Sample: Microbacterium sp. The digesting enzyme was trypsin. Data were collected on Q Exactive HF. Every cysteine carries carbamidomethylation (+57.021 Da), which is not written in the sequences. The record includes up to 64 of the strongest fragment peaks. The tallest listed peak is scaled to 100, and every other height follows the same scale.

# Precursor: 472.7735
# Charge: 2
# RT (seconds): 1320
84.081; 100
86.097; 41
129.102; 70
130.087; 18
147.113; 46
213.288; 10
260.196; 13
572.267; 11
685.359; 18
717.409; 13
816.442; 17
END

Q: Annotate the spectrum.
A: 147.11: y1 +K; 260.20: y2 +L; 816.44: y8; 572.27: b6; 685.36: b7 +I; 129.10: y1-H2O; 130.09: y1-NH3; 84.08: Imm-K-NH3; 86.10: Imm-L/I

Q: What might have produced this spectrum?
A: KGADEAILK
Certainty: 0.99
Competing matches: none found

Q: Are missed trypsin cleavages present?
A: The enzyme failed to cut after K1, giving a count of 1.

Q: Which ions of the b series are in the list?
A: b6 and b7.

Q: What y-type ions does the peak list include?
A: y1, y2 and y8.

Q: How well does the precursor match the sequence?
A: We calculate m/z 472.7742, so the error is -1.5 ppm.